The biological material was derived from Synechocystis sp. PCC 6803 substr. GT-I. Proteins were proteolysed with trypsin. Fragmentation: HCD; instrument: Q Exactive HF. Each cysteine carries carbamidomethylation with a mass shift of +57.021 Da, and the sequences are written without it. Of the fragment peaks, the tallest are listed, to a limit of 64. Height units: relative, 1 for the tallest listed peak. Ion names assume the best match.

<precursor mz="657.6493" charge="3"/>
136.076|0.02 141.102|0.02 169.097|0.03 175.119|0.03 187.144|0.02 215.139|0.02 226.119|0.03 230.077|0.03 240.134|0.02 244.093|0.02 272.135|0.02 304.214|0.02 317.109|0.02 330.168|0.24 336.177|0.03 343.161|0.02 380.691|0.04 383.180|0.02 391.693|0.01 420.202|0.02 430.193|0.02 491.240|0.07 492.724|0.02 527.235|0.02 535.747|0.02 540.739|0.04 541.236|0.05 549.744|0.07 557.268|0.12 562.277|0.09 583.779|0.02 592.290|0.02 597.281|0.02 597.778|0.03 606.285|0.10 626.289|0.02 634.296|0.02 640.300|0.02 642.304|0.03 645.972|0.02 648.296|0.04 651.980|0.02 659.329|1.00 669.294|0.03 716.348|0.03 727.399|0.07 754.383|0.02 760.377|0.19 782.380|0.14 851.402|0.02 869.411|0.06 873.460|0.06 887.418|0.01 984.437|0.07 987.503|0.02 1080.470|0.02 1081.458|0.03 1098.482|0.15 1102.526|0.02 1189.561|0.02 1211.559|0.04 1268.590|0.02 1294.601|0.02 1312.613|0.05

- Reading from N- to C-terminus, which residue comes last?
  R (arginine).

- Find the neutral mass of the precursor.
  Using (m/z − 1.00728) × 3, the mass is 1969.926 Da.

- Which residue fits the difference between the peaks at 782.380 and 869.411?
  Between the peaks lies a gap of 87.031, matching serine (S), for which the residue mass is 87.032.

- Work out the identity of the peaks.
  m/z 175.119: y1
m/z 420.202: y3
m/z 491.240: y4
m/z 562.277: y5
m/z 659.329: y6
m/z 330.168: y6(2+)
m/z 760.377: y7
m/z 380.691: y7(2+)
m/z 873.460: y8
m/z 987.503: y9
m/z 1102.526: y10
m/z 1189.561: y11
m/z 557.268: b5
m/z 782.380: b7
m/z 391.693: b7(2+)
m/z 869.411: b8
m/z 984.437: b9
m/z 492.724: b9(2+)
m/z 1098.482: b10
m/z 549.744: b10(2+)
m/z 1211.559: b11
m/z 606.285: b11(2+)
m/z 1312.613: b12
m/z 272.135: y2-NH3
m/z 642.304: y6-NH3
m/z 383.180: b7-NH3(2+)
m/z 851.402: b8-H2O
m/z 1080.470: b10-H2O
m/z 1081.458: b10-NH3
m/z 540.739: b10-H2O(2+)
m/z 541.236: b10-NH3(2+)
m/z 597.281: b11-H2O(2+)
m/z 597.778: b11-NH3(2+)
m/z 1294.601: b12-H2O
m/z 648.296: b12-NH3(2+)
m/z 754.383: a7
m/z 651.980: p-NH3(3+)
m/z 141.102: int(PA-CO)
m/z 169.097: int(PA)
m/z 187.144: int(LT-CO)
m/z 215.139: int(LT)
m/z 226.119: int(PQ)
m/z 230.077: int(N[Deamidated]N)
m/z 240.134: int(PAA)
m/z 317.109: int(SN[Deamidated]N)
m/z 343.161: int(N[Deamidated]NL)
m/z 430.193: int(SN[Deamidated]NL)

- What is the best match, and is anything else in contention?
  LGDRDPQSN[Deamidated]NLTPAAMNR, probability 0.99

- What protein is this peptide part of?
  Exopolyphosphatase (ppx, P74663), residues 50 to 67.

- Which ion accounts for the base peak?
  The peak at m/z 659.329 is y6: the last 6 residues (PAAMNR), charge 1+.